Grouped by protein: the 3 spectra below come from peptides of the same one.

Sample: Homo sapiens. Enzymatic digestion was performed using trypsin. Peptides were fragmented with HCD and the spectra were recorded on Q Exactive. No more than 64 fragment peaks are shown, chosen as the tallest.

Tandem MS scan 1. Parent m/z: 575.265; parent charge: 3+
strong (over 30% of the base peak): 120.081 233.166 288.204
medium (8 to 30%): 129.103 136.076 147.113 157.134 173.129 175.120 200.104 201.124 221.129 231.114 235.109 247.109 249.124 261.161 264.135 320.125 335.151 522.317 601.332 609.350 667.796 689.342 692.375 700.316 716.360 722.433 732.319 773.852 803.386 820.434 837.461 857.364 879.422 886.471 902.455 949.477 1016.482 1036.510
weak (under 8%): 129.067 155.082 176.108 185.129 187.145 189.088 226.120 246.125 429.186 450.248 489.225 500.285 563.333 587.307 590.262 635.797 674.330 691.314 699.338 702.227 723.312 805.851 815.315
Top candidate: LFEGNM(ox)HYDTPDIR (prob. 0.99)
What each peak is:
- 288.204: y2
- 120.081: immonium F
- 233.166: a2
- 175.120: y1
- 136.076: immonium Y
- 601.332: y5
- 879.422: y7
- 261.161: b2
- 716.360: y6
- 700.316: y12-CH4SO++
- 732.319: y12++
- 773.852: y13-CH4SO++
- 667.796: y11++
- 1016.482: y8
- 500.285: y4
- 805.851: y13++
- 723.312: y12-H2O++
- 635.797: y11-CH4SO++
- 699.338: y6-NH3

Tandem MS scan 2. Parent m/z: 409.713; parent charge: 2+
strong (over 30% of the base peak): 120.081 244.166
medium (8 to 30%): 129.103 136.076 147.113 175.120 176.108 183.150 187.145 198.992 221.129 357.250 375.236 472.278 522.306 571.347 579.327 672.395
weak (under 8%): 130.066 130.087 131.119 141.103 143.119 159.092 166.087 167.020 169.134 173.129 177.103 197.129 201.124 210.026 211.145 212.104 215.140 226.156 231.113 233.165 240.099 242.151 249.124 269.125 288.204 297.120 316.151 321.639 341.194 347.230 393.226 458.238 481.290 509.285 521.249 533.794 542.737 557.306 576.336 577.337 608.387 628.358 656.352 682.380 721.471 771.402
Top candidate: (pyro)-QGAGFSLR (prob. 0.99)
What each peak is:
- 120.081: immonium F
- 375.236: y3
- 175.120: y1
- 579.327: y5
- 522.306: y4
- 240.099: b3
- 297.120: b4
- 288.204: y2
- 269.125: a4
- 212.104: a3

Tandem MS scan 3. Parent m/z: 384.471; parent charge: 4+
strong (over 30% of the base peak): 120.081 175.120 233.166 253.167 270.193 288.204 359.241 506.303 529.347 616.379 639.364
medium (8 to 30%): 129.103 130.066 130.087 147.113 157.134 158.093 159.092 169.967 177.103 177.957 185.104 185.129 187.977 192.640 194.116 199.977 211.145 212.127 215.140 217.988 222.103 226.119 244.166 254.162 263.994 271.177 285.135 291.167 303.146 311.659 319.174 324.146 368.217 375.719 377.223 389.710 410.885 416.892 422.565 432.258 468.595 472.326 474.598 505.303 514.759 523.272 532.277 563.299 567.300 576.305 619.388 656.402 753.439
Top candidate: IRPQTWHSGIALR (prob. 0.99)
What each peak is:
- 253.167: b2-NH3
- 359.241: y3
- 616.379: y6
- 175.120: y1
- 288.204: y2
- 529.347: y5
- 270.193: b2
- 377.223: y7++
- 753.439: y7
- 532.277: b9++
- 474.598: y12+++
- 523.272: b9-H2O++
- 576.305: y10-NH3++
- 159.092: immonium W
- 254.162: int. RP
- 157.134: int. IA-CO
- 368.217: y7-H2O++
- 472.326: y4
- 185.129: int. IA
- 158.093: y1-NH3
- 271.177: y2-NH3
- 324.146: int. WH
- 422.565: y11+++
- 226.119: int. PQ

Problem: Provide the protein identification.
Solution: Neuropilin-2 (NRP2, O60462).

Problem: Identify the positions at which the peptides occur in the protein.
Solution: QGAGFSLR (131-138), IRPQTWHSGIALR (409-421), LFEGNMHYDTPDIR (548-561).

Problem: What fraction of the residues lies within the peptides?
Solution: They cover 35 of 931 residues (4%).